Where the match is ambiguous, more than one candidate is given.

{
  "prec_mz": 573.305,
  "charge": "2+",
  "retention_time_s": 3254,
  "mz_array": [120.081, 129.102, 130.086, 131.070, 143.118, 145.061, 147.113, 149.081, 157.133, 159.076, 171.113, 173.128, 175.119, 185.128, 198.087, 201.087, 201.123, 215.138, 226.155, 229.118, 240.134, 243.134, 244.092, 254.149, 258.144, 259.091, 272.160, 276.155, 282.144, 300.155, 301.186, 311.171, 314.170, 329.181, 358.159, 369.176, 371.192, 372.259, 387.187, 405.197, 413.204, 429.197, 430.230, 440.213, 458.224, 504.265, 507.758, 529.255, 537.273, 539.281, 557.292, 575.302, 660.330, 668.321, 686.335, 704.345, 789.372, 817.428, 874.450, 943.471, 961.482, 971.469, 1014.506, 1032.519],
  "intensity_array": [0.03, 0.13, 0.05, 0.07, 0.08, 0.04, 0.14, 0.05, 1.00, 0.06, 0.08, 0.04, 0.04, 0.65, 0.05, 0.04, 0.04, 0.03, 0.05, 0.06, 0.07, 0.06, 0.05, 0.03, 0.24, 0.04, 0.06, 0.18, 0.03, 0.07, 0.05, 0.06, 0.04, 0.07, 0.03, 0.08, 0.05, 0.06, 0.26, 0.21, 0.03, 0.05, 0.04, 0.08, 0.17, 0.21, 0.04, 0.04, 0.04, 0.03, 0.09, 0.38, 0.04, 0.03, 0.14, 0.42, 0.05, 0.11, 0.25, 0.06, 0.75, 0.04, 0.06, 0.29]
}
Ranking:
1. LASGLEAVEEK (firm, 99%)
Backbone bonds with an ion: 10 of 10
Annotated peaks:
147.11  y1
276.16  y2
405.20  y3
504.27  y4
575.30  y5
704.35  y6
817.43  y7
874.45  y8
961.48  y9
1032.52  y10
185.13  b2
272.16  b3
329.18  b4
129.10  y1-H2O
130.09  y1-NH3
258.14  y2-H2O
387.19  y3-H2O
557.29  y5-H2O
686.34  y6-H2O
943.47  y9-H2O
1014.51  y10-H2O
507.76  y10-H2O++
254.15  b3-H2O
311.17  b4-H2O
157.13  a2
301.19  a4
143.12  int. GL-CO
145.06  int. SG
159.08  int. AS
171.11  int. GL
201.09  int. EA
201.12  int. VE-CO
215.14  int. LE-CO
229.12  int. VE
243.13  int. LE
259.09  int. EE
282.14  int. GLE-H2O
300.16  int. GLE
314.17  int. LEA
358.16  int. VEE
371.19  int. GLEA
429.20  int. EAVE

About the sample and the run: The origin of the sample is Marchantia polymorpha. Proteins were digested with trypsin. Spectra were acquired by HCD fragmentation; the instrument was Orbitrap Exploris 480.